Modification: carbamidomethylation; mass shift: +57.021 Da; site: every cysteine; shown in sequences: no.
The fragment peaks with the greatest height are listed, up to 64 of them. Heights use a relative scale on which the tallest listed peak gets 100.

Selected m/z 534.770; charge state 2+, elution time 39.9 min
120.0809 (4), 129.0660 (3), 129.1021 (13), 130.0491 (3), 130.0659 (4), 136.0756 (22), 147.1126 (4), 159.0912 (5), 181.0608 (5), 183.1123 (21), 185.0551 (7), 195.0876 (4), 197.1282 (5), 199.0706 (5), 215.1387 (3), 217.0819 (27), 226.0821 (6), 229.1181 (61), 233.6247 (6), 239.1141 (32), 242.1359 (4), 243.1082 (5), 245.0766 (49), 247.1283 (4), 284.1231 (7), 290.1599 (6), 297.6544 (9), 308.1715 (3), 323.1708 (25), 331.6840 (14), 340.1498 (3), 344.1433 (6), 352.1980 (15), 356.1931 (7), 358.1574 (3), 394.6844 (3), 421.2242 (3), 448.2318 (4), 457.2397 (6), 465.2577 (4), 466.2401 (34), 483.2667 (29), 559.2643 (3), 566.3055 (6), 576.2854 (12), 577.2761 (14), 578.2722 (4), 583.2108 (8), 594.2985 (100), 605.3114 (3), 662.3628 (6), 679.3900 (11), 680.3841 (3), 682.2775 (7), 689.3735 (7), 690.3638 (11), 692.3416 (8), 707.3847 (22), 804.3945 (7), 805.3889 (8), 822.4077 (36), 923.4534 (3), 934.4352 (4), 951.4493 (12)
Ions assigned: 247.1283 = y2 +EV, 239.1141 = b2 +HT, 352.1980 = b3 +L, 466.2401 = b4 +N, 233.6247 = b4++, 594.2985 = b5 +Q, 297.6544 = b5++, 707.3847 = b6 +I, 822.4077 = b7 +D, 951.4493 = b8 +E, 229.1181 = y2-H2O, 344.1433 = y3-H2O, 448.2318 = b4-H2O, 576.2854 = b5-H2O, 577.2761 = b5-NH3, 689.3735 = b6-H2O, 690.3638 = b6-NH3, 804.3945 = b7-H2O, 805.3889 = b7-NH3, 934.4352 = b8-NH3, 566.3055 = a5, 679.3900 = a6, 923.4534 = a8, 197.1282 = TL-H2O internal, 215.1387 = TL internal, 217.0819 = DE-CO internal, 243.1082 = NQ internal, 245.0766 = DE internal, 356.1931 = LNQ internal, 457.2397 = TLNQ internal
Proposed sequence: HTLNQIDEV (prob. 99%)
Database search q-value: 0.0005
Species: Homo sapiens
Observed mass: 1067.525 Da
Specificity: one end was not made by the enzyme
Residues whose order the peaks leave open: H1-T2

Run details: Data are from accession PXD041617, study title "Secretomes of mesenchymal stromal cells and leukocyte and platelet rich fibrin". Material from Homo sapiens was analysed. Conditions of this sample: material: L-PRF conditioned medium; extract: conditioned medium, 3 kDa ultrafiltration. The peptides result from digestion with trypsin. These are HCD spectra acquired on LTQ Orbitrap Elite.